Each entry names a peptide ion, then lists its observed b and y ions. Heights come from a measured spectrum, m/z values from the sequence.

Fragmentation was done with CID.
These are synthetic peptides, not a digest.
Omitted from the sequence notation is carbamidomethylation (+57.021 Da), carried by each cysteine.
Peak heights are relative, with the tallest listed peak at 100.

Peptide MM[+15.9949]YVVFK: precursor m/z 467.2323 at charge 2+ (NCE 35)
```
picco 147.113: 4 <y1>
picco 279.083: 15 <b2>
picco 294.181: 15 <y2>
picco 328.194: 1 <y5 2+>
picco 393.250: 11 <y3>
picco 401.712: 6 <y6 2+>
picco 442.146: 6 <b3>
picco 492.318: 7 <y4>
picco 541.215: 8 <b4>
picco 640.283: 8 <b5>
picco 655.381: 100 <y5>
picco 787.352: 7 <b6>
picco 802.417: 32 <y6>
```

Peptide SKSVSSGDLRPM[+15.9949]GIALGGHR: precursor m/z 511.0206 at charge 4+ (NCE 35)
```
picco 156.593: 1 <y2 2+>
picco 175.119: 5 <y1>
picco 180.440: 1 <y5 3+>
picco 185.103: 3 <y3 2+>
picco 204.119: 2 <y6 3+>
picco 213.614: 6 <y4 2+>
picco 216.134: 10 <b2>
picco 245.137: 1 <b5 2+>
picco 270.156: 17 <y5 2+>
picco 288.653: 1 <b6 2+>
picco 303.166: 2 <b3>
picco 305.675: 11 <y6 2+>
picco 309.832: 1 <y9 3+>
picco 312.178: 3 <y2>
picco 317.164: 1 <b7 2+>
picco 342.183: 1 <y10 3+>
picco 362.217: 1 <y7 2+>
picco 369.199: 14 <y3>
picco 372.200: 1 <b11 3+>
picco 374.677: 2 <b8 2+>
picco 390.727: 1 <y8 2+>
picco 394.217: 1 <y11 3+>
picco 402.235: 4 <b4>
picco 421.212: 2 <b12 3+>
picco 426.221: 89 <y4>
picco 431.219: 2 <b9 2+>
picco 440.219: 2 <b13 3+>
picco 464.245: 2 <y9 2+>
picco 470.254: 3 <y13 3+>
picco 477.914: 7 <b14 3+>
picco 489.261: 9 <y14 3+>
picco 489.267: 9 <b5>
picco 512.771: 1 <y10 2+>
picco 518.272: 1 <y15 3+>
picco 539.287: 27 <b16 3+>
picco 539.305: 27 <y5>
picco 547.283: 9 <y16 3+>
picco 557.796: 2 <b11 2+>
picco 558.294: 2 <b17 3+>
picco 576.299: 2 <b6>
picco 577.302: 1 <b18 3+>
picco 580.305: 6 <y17 3+>
picco 590.822: 2 <y11 2+>
picco 609.316: 29 <y18 3+>
picco 610.342: 46 <y6>
picco 622.988: 2 <b19 3+>
picco 631.314: 8 <b12 2+>
picco 633.320: 2 <b7>
picco 647.364: 7 <y12 2+>
picco 652.014: 3 <y19 3+>
picco 659.825: 40 <b13 2+>
picco 704.878: 3 <y13 2+>
picco 716.367: 38 <b14 2+>
picco 723.426: 1 <y7>
picco 733.388: 7 <y14 2+>
picco 748.347: 28 <b8>
picco 751.885: 100 <b15 2+>
picco 776.904: 7 <y15 2+>
picco 780.448: 2 <y8>
picco 808.427: 8 <b16 2+>
picco 820.420: 42 <y16 2+>
picco 861.431: 1 <b9>
picco 865.449: 1 <b18 2+>
picco 927.483: 1 <y9>
picco 1017.532: 1 <b10>
picco 1024.536: 1 <y10>
picco 1465.769: 1 <y14>
```

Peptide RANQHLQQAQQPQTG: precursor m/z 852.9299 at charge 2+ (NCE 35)
```
picco 342.188: 5 <b3>
picco 402.198: 31 <y4>
picco 470.247: 4 <b4>
picco 488.757: 2 <b8 2+>
picco 530.257: 8 <y5>
picco 588.305: 5 <b10 2+>
picco 607.306: 10 <b5>
picco 652.334: 23 <b11 2+>
picco 658.315: 3 <y6>
picco 720.390: 23 <b6>
picco 729.353: 6 <y7>
picco 739.361: 3 <y13 2+>
picco 764.890: 26 <b13 2+>
picco 774.879: 8 <y14 2+>
picco 815.414: 32 <b14 2+>
picco 976.507: 12 <b8>
picco 985.470: 4 <y9>
picco 1047.544: 20 <b9>
picco 1098.554: 3 <y10>
picco 1175.603: 32 <b10>
picco 1235.613: 4 <y11>
picco 1303.661: 100 <b11>
```

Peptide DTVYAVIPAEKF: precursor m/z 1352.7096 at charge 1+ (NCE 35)
```
picco 423.224: 2 <y3>
picco 479.214: 1 <b4>
picco 494.261: 1 <y4>
picco 550.251: 8 <b5>
picco 591.314: 100 <y5>
picco 649.319: 24 <b6>
picco 704.398: 25 <y6>
picco 762.403: 10 <b7>
picco 803.466: 7 <y7>
picco 859.456: 2 <b8>
picco 874.503: 7 <y8>
picco 930.493: 1 <b9>
picco 1037.567: 10 <y9>
picco 1059.536: 4 <b10>
picco 1136.635: 2 <y10>
picco 1187.631: 3 <b11>
picco 1237.683: 16 <y11>
```

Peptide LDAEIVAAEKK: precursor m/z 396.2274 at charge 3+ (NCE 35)
```
picco 138.108: 2 <y2 2+>
picco 147.113: 1 <y1>
picco 229.118: 16 <b2>
picco 238.147: 1 <y4 2+>
picco 273.666: 5 <y5 2+>
picco 275.208: 6 <y2>
picco 300.155: 1 <b3>
picco 323.200: 2 <y6 2+>
picco 379.742: 6 <y7 2+>
picco 404.250: 1 <y3>
picco 429.198: 2 <b4>
picco 444.263: 5 <y8 2+>
picco 475.287: 4 <y4>
picco 479.782: 70 <y9 2+>
picco 520.785: 1 <b10 2+>
picco 537.295: 100 <y10 2+>
picco 542.282: 7 <b5>
picco 546.325: 9 <y5>
picco 641.350: 3 <b6>
picco 645.393: 3 <y6>
picco 712.388: 1 <b7>
picco 758.477: 1 <y7>
picco 783.425: 1 <b8>
picco 887.520: 1 <y8>
picco 912.467: 1 <b9>
```

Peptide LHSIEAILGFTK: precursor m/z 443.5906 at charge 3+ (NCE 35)
```
picco 147.113: 5 <y1>
picco 198.118: 1 <y3 2+>
picco 226.137: 3 <b4 2+>
picco 248.160: 4 <y2>
picco 251.150: 2 <b2>
picco 283.171: 32 <y5 2+>
picco 290.658: 3 <b5 2+>
picco 326.177: 8 <b6 2+>
picco 338.182: 4 <b3>
picco 339.713: 10 <y6 2+>
picco 375.231: 9 <y7 2+>
picco 382.719: 84 <b7 2+>
picco 395.229: 15 <y3>
picco 451.266: 2 <b4>
picco 452.250: 100 <y4>
picco 467.771: 11 <b9 2+>
picco 496.295: 2 <y9 2+>
picco 539.811: 4 <y10 2+>
picco 541.306: 7 <b10 2+>
picco 565.334: 75 <y5>
picco 580.309: 8 <b5>
picco 591.830: 3 <b11 2+>
picco 608.340: 3 <y11 2+>
picco 651.346: 30 <b6>
picco 678.419: 7 <y6>
picco 749.456: 4 <y7>
picco 764.430: 46 <b7>
picco 877.514: 1 <b8>
picco 934.536: 1 <b9>
```

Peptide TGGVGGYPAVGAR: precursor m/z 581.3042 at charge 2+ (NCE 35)
```
picco 175.119: 1 <y1>
picco 216.098: 11 <b3>
picco 246.156: 1 <y2>
picco 285.672: 1 <y6 2+>
picco 303.178: 10 <y3>
picco 315.166: 21 <b4>
picco 367.203: 1 <y7 2+>
picco 372.188: 4 <b5>
picco 395.714: 1 <y8 2+>
picco 402.246: 3 <y4>
picco 424.225: 1 <y9 2+>
picco 429.209: 2 <b6>
picco 473.283: 5 <y5>
picco 473.759: 5 <y10 2+>
picco 502.270: 8 <y11 2+>
picco 570.336: 74 <y6>
picco 592.273: 10 <b7>
picco 689.325: 1 <b8>
picco 733.399: 15 <y7>
picco 760.362: 2 <b9>
picco 790.421: 28 <y8>
picco 847.442: 100 <y9>
picco 859.431: 10 <b10>
picco 916.452: 1 <b11>
picco 946.510: 2 <y10>
picco 987.489: 2 <b12>
picco 1003.532: 1 <y11>
picco 1060.553: 1 <y12>
```

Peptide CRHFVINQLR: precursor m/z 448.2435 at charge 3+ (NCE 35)
```
picco 159.073: 1 <b2 2+>
picco 175.119: 4 <y1>
picco 208.634: 1 <y3 2+>
picco 227.603: 7 <b3 2+>
picco 265.656: 2 <y4 2+>
picco 288.203: 8 <y2>
picco 301.137: 60 <b4 2+>
picco 317.139: 6 <b2>
picco 322.198: 8 <y5 2+>
picco 350.671: 96 <b5 2+>
picco 371.732: 2 <y6 2+>
picco 407.213: 23 <b6 2+>
picco 416.262: 14 <y3>
picco 454.198: 33 <b3>
picco 464.235: 6 <b7 2+>
picco 528.264: 11 <b8 2+>
picco 530.305: 71 <y4>
picco 584.806: 4 <b9 2+>
picco 591.846: 1 <y9 2+>
picco 601.266: 33 <b4>
picco 643.389: 100 <y5>
picco 700.335: 24 <b5>
picco 742.457: 13 <y6>
picco 813.419: 2 <b6>
picco 889.525: 1 <y7>
picco 927.462: 1 <b7>
picco 1026.584: 1 <y8>
picco 1055.520: 1 <b8>
```

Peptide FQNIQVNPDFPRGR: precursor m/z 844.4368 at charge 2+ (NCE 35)
```
picco 276.134: 4 <b2>
picco 388.242: 1 <y3>
picco 390.177: 4 <b3>
picco 479.746: 1 <y8 2+>
picco 485.294: 4 <y4>
picco 503.261: 4 <b4>
picco 529.281: 1 <y9 2+>
picco 593.310: 1 <y10 2+>
picco 631.320: 4 <b5>
picco 632.363: 100 <y5>
picco 649.852: 2 <y11 2+>
picco 706.873: 4 <y12 2+>
picco 730.388: 11 <b6>
picco 747.390: 2 <y6>
picco 757.381: 1 <b13 2+>
picco 770.903: 2 <y13 2+>
picco 941.484: 7 <b8>
picco 958.485: 4 <y8>
picco 1056.511: 25 <b9>
picco 1057.554: 9 <y9>
picco 1185.612: 1 <y10>
picco 1203.579: 1 <b10>
picco 1298.696: 1 <y11>
picco 1300.632: 1 <b11>
picco 1412.739: 1 <y12>
picco 1456.733: 2 <b12>
picco 1513.755: 2 <b13>
picco 1540.798: 1 <y13>
```

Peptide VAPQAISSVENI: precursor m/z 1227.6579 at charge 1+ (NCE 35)
```
picco 375.187: 1 <y3>
picco 396.224: 1 <b4>
picco 467.261: 3 <b5>
picco 474.256: 1 <y4>
picco 561.288: 21 <y5>
picco 580.345: 21 <b6>
picco 648.320: 5 <y6>
picco 667.377: 12 <b7>
picco 754.409: 8 <b8>
picco 761.404: 4 <y7>
picco 832.441: 3 <y8>
picco 853.478: 28 <b9>
picco 960.500: 1 <y9>
picco 982.520: 27 <b10>
picco 1057.552: 100 <y10>
picco 1096.563: 27 <b11>
picco 1128.589: 1 <y11>
```

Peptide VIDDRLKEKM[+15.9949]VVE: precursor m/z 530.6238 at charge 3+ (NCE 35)
```
picco 148.060: 1 <y1>
picco 213.160: 6 <b2>
picco 247.129: 2 <y2>
picco 300.161: 1 <b5 2+>
picco 311.167: 1 <y5 2+>
picco 328.187: 1 <b3>
picco 346.197: 1 <y3>
picco 420.751: 1 <b7 2+>
picco 439.736: 1 <y7 2+>
picco 443.214: 3 <b4>
picco 485.272: 2 <b8 2+>
picco 493.233: 1 <y4>
picco 496.278: 1 <y8 2+>
picco 549.319: 1 <b9 2+>
picco 574.329: 4 <y9 2+>
picco 621.328: 1 <y5>
picco 622.837: 2 <b10 2+>
picco 631.842: 6 <y10 2+>
picco 672.371: 27 <b11 2+>
picco 689.356: 100 <y11 2+>
picco 712.399: 2 <b6>
picco 721.905: 55 <b12 2+>
picco 745.898: 24 <y12 2+>
picco 750.370: 2 <y6>
picco 840.494: 1 <b7>
picco 878.465: 1 <y7>
picco 969.536: 1 <b8>
picco 991.549: 1 <y8>
picco 1097.631: 1 <b9>
picco 1244.667: 1 <b10>
picco 1343.735: 1 <b11>
```